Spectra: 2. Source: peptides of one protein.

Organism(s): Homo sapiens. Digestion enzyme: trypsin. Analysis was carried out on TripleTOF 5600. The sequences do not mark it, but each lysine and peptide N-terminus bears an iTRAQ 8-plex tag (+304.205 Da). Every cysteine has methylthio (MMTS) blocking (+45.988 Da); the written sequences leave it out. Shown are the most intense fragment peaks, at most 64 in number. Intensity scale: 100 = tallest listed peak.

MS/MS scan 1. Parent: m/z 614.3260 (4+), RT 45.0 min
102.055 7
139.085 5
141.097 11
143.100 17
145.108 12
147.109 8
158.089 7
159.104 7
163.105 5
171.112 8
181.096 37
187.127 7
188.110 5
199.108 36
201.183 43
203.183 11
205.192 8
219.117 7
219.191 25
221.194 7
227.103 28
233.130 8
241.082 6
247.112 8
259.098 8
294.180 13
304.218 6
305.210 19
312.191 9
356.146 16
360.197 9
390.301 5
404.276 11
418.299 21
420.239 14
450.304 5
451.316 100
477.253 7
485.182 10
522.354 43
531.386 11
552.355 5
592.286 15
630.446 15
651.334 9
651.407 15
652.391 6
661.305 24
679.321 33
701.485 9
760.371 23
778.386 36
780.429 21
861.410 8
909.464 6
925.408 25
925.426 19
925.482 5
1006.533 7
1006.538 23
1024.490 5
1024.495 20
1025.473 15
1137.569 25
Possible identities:
#1 DGDSVM(+15.99)VLPTIPEEEAK: 99%
Annotation: [(102.055, "E immonium"), (171.112, "internal-PT-CO"), (181.096, "internal-PT-H2O"), (199.108, "internal-PT"), (219.117, "internal-VM(+15.99)-CO"), (227.103, "internal-PE"), (247.112, "internal-VM(+15.99)"), (294.180, "internal-LPT-H2O"), (305.210, "intact tag"), (312.191, "internal-LPT"), (356.146, "internal-PEE"), (360.197, "internal-M(+15.99)VL"), (420.239, "b1"), (451.316, "y1"), (477.253, "b2"), (522.354, "y2"), (592.286, "b3"), (651.407, "y3"), (661.305, "b4-H2O"), (679.321, "b4"), (760.371, "b5-H2O"), (778.386, "b5"), (780.429, "y4"), (925.426, "b6"), (1006.538, "y6"), (1024.490, "b7"), (1137.569, "b8")]

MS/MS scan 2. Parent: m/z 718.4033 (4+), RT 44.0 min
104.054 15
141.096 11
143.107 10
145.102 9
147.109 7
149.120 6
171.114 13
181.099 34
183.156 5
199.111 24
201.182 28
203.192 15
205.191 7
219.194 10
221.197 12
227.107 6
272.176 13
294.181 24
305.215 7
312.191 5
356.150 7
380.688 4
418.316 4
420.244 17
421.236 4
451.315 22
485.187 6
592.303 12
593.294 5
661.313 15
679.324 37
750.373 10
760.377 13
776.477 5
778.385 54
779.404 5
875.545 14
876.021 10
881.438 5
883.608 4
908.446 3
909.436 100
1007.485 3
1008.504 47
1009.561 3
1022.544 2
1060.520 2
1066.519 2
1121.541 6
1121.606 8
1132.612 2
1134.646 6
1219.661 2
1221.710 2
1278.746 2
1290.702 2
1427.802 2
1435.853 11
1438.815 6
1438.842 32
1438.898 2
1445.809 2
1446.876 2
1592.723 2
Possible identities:
#1 DGDSVMVLPTIPEEEAKK: 99%
Annotation: [(104.054, "M immonium"), (171.114, "internal-PT-CO"), (181.099, "internal-PT-H2O"), (199.111, "internal-PT"), (294.181, "internal-LPT-H2O"), (305.215, "intact tag"), (312.191, "internal-LPT"), (356.150, "internal-PEE"), (420.244, "b1"), (451.315, "y1"), (485.187, "internal-PEEE"), (592.303, "b3"), (661.313, "b4-H2O"), (679.324, "b4"), (760.377, "b5-H2O"), (776.477, "y8++"), (778.385, "b5"), (881.438, "a6"), (883.608, "y2"), (909.436, "b6"), (1008.504, "b7"), (1121.606, "b8"), (1438.842, "y7")]

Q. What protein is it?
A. Peroxiredoxin-6 (PRDX6, P30041).

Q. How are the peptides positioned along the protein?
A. DGDSVMVLPTIPEEEAK (183-199), DGDSVMVLPTIPEEEAKK (183-200).

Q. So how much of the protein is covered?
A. They cover 18 of 224 residues (8%).